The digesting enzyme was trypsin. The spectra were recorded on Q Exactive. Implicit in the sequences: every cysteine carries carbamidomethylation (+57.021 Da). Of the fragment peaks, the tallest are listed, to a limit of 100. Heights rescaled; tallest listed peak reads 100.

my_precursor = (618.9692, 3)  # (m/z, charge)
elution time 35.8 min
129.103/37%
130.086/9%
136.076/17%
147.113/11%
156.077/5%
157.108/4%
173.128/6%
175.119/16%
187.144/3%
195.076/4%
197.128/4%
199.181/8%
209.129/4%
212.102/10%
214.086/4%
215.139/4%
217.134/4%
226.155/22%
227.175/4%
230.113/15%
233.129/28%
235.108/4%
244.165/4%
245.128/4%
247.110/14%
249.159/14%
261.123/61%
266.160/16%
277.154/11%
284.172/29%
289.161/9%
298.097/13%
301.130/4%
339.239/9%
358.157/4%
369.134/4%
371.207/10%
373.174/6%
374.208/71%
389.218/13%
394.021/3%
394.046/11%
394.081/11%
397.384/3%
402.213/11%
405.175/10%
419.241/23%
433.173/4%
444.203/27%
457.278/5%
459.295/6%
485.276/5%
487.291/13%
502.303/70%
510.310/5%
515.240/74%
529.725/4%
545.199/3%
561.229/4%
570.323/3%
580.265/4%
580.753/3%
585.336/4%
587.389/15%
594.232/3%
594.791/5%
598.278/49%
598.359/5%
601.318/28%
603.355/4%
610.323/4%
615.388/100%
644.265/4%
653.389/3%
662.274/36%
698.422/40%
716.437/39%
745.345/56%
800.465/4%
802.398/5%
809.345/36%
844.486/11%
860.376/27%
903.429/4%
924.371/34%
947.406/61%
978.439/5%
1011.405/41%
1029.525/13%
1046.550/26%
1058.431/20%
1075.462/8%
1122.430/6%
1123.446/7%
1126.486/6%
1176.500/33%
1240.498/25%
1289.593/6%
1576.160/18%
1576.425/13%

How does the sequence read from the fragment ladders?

Given a precursor m/z of 618.9692 and a charge of 3+, the neutral mass equals 1853.886 Da.

From the C-terminus, the y series, with water plus one proton (19.018) as its origin:
y1 147.113: +128.095 = K
y2 284.172: +137.059 = H
y3 444.203: +160.031 = C(+57.02)
y4 515.240: +71.037 = A
y5 662.274: +147.034 = M(+15.99)
y6 809.345: +147.071 = F
y7 924.371: +115.026 = D
y8 1011.405: +87.034 = S
y10 1240.498: +229.093 = a gap consistent with Q + T
Remainder from the last y ion to MH+: 614.40 = an unassigned stretch

The b series is read from the N-terminus and starts from a proton (1.007):
b2 226.155: +225.148 = a gap consistent with K + P
b3 389.218: +163.063 = Y
b4 502.303: +113.085 = L/I
b5 615.388: +113.085 = L/I
b6 716.437: +101.049 = T
b7 844.486: +128.049 = Q
b9 1046.550: +202.064 = a gap consistent with A + M, or D + S

Partial sequence: [225.148 Da]YLLTQSDFM(+15.99)ACHK. Read L as L or I.

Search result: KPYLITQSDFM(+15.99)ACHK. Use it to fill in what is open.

KP accounts for the 225.148 gap (calc. 225.148).
Total: 1853.880 Da calculated, 1853.886 Da from the precursor.

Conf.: 99%
Peaks accounted for: 129.103 [y1-H2O], 130.086 [y1-NH3], 136.076 [imm Y], 147.113 [y1], 187.144 [IT-CO internal], 197.128 [IT-H2O internal], 199.181 [LI-CO internal], 209.129 [b2-NH3], 212.102 [TQ-H2O internal], 215.139 [IT internal], 226.155 [b2], 227.175 [LI internal], 230.113 [TQ internal], 233.129 [PY-CO internal], 249.159 [YL-CO internal], 261.123 [PY internal], 266.160 [y2-H2O], 277.154 [YL internal], 284.172 [y2], 298.097 [CH internal], 369.134 [ACH internal], 371.207 [b3-H2O], 373.174 [y6-CH4SO^2], 374.208 [PYL internal], 389.218 [b3], 405.175 [y6^2], 444.203 [y3], 485.276 [b4-NH3], 487.291 [PYLI internal], 502.303 [b4], 515.240 [y4], 561.229 [y9-H2O^2], 587.389 [a5], 598.278 [y5-CH4SO], 598.359 [b5-NH3], 615.388 [b5], 662.274 [y5], 698.422 [b6-H2O], 716.437 [b6], 745.345 [y6-CH4SO], 809.345 [y6], 844.486 [b7], 860.376 [y7-CH4SO], 924.371 [y7], 947.406 [y8-CH4SO], 1011.405 [y8], 1029.525 [b9-NH3], 1046.550 [b9], 1075.462 [y9-CH4SO], 1122.430 [y9-NH3], 1240.498 [y10], 1289.593 [y11-CH4SO]